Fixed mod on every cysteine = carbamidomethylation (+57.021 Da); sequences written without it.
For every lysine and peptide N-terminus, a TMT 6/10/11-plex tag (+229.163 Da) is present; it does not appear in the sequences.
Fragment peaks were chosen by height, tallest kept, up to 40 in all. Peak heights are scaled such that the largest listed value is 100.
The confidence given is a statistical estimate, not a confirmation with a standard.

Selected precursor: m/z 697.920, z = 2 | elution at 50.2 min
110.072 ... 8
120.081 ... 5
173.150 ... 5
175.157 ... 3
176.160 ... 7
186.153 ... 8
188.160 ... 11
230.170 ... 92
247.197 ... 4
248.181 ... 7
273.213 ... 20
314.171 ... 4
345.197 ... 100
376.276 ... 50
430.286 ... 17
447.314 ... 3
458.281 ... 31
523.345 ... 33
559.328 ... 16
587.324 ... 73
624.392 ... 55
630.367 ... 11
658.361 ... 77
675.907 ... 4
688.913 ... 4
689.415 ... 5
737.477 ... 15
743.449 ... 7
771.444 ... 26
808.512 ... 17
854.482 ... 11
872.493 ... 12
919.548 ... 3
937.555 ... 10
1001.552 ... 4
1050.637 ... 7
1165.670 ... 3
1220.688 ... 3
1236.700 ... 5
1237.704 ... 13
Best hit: DLEAITFK
Est. probability: 99%
Competing matches: none
Mods: only the fixed ones
Calculated mass: 1393.8223 Da
Bonds covered: 7 of 7
Protein match: Calpain-1 catalytic subunit (Capn1, O35350)
Species: Mus musculus
Observed mass: 1393.825 Da
Identified fragments:
imm F: 120.081
intact tag: 230.170
LEA internal: 314.171
b1: 345.197
y1: 376.276
a2: 430.286
b2: 458.281
y2: 523.345
a3: 559.328
b3: 587.324
y3: 624.392
a4: 630.367
b4: 658.361
p-H2O^2+: 688.913
p-H2O^2+ M+1: 689.415
y4: 737.477
a5: 743.449
b5: 771.444
y5: 808.512
b6-H2O: 854.482
b6: 872.493
y6-H2O: 919.548
y6: 937.555
b7-H2O: 1001.552
y7: 1050.637

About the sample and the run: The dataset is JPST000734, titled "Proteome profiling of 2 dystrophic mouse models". The sample material stems from Mus musculus. Sample conditions: strain: C57BL/6 background; material: tibialis anterior muscle; health: mixed: healthy and Duchenne muscular dystrophy models; time: 80 weeks of age; multiplexed genotypes: wild type, mdx, mdx52 (3 mice each); fraction: IEF fraction 37. Enzyme used for proteolysis: trypsin. Mass spectrometer: Q Exactive. Fragmentation method: HCD.